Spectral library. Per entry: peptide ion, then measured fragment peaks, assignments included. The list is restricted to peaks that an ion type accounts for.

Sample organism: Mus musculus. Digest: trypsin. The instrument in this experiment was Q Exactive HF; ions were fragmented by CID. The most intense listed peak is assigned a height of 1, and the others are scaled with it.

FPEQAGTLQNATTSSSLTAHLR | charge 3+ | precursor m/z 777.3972
{486.27, 0.09} y(9)^2
{496.30, 0.17} y(4)
{536.79, 0.13} y(10)^2
{573.27, 0.20} b(5)
{587.32, 0.21} y(11)^2
{597.35, 0.41} y(5)
{671.33, 0.24} y(13)-NH3^2
{679.85, 0.17} y(13)^2
{710.43, 0.13} y(6)
{713.33, 0.21} b(7)-H2O
{797.46, 0.36} y(7)
{844.42, 0.18} b(8)
{884.50, 0.33} y(8)
{954.45, 0.13} b(9)-H2O
{971.53, 1.00} y(9)
{972.48, 0.21} b(9)
{1072.58, 0.18} y(10)
{1073.59, 0.21} y(10)+i
{1086.52, 0.39} b(10)
{1173.63, 0.18} y(11)
{1174.62, 0.20} y(11)+i
{1244.67, 0.10} y(12)
{1258.60, 0.88} b(12)
{1340.67, 0.23} y(13)-H2O
{1358.72, 0.26} y(13)
{1428.67, 0.27} b(14)-H2O
{1957.01, 0.16} y(19)
How sure: 0.98

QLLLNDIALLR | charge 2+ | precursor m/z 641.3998
{214.15, 0.06} a(2)
{224.14, 0.05} b(2)-H2O
{242.15, 0.07} b(2)
{338.21, 0.13} b(3)-NH3
{343.16, 0.07} int LND
{355.23, 0.21} b(3)
{401.29, 0.18} y(3)
{450.31, 0.04} b(4)-H2O
{451.30, 0.03} b(4)-NH3
{455.29, 0.04} y(4)-NH3
{456.24, 0.03} int LLND
{468.32, 0.04} b(4)
{472.32, 0.14} y(4)
{585.40, 0.03} y(5)
{632.40, 0.39} precursor-H2O^2
{680.36, 0.15} b(6)-NH3
{683.40, 0.04} y(6)-NH3
{700.43, 0.23} y(6)
{797.45, 0.17} y(7)-NH3
{814.48, 1.00} y(7)
{927.56, 0.66} y(8)
{976.60, 0.03} b(9)-H2O
{1040.65, 0.56} y(9)
{1153.75, 0.03} y(10)
How sure: 0.99

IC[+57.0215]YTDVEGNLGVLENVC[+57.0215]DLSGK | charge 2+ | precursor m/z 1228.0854
{291.17, 0.01} y(3)
{538.24, 0.02} b(4)
{653.27, 0.02} b(5)
{679.31, 0.02} y(6)
{752.33, 0.03} b(6)
{778.37, 0.02} y(7)
{881.37, 0.02} b(7)
{892.42, 0.05} y(8)
{1021.46, 0.01} y(9)
{1052.44, 0.01} b(9)
{1134.56, 0.04} y(10)
{2455.15, 1.00} precursor
How sure: 0.99